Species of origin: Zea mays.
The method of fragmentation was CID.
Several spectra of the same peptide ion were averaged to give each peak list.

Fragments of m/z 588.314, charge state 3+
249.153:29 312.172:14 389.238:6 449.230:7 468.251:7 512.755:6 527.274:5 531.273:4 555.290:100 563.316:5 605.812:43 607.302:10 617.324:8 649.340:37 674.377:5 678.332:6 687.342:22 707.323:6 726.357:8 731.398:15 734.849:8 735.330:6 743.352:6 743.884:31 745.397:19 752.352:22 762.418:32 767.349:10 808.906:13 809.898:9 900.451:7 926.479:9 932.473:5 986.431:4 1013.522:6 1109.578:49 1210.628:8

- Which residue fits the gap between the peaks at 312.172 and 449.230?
  A difference of 137.058 is observed; it matches histidine (H), residue mass 137.059.

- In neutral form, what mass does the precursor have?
  The expression (m/z − 1.00728) × 3 evaluates to 1761.920 Da.

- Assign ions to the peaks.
  - 249.15: a_2
- 312.17: y_2
- 449.23: y_3
- 555.29: y_9^2
- 605.81: y_10^2
- 649.34: y_5
- 678.33: y_11-18^2
- 687.34: y_11^2
- 726.36: b_12^2
- 743.88: y_12^2
- 745.40: y_6-17
- 762.42: y_6
- 1109.58: y_9
- 1210.63: y_10

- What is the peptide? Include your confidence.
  {"YILYTPSYLSLHHR": "almost certain"}